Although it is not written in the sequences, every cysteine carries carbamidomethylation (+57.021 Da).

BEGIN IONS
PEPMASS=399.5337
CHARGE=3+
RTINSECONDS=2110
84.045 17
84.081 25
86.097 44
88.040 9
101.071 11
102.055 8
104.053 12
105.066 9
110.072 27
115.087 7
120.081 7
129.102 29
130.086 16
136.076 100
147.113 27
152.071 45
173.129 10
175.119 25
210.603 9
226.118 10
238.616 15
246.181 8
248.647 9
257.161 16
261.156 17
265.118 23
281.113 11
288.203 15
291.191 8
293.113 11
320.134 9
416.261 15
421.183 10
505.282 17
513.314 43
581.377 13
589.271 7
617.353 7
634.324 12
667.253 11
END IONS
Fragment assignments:
* 175.119 = y1
* 288.203 = y2
* 416.261 = y3
* 513.314 = y4
* 257.161 = y4 2+
* 248.647 = y4-NH3 2+
* 320.134 = b3-NH3
* 421.183 = b4-NH3
* 210.603 = b4-H2O 2+
* 667.253 = b6-NH3
* 101.071 = a1
* 84.045 = immonium Q-NH3
* 86.097 = immonium L/I
* 88.040 = immonium D
* 104.053 = immonium M
* 110.072 = immonium H
Assignment: QAHTMDPQLR (90%)
Mods: none
Molecular formula: C49H81N17O16S
Precursor mass error: +2.1 ppm
Bond coverage: 4 of 9
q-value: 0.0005
Protein match: Fatty acid synthase (FASN, P49327)
Organism: Homo sapiens
Order not fixed by the main ion series: Q1-D6

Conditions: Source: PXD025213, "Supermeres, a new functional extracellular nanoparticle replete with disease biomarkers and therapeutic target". Organism(s): Homo sapiens. Proteolytic enzyme: trypsin. MS/MS on Q Exactive Plus, fragmentation by HCD.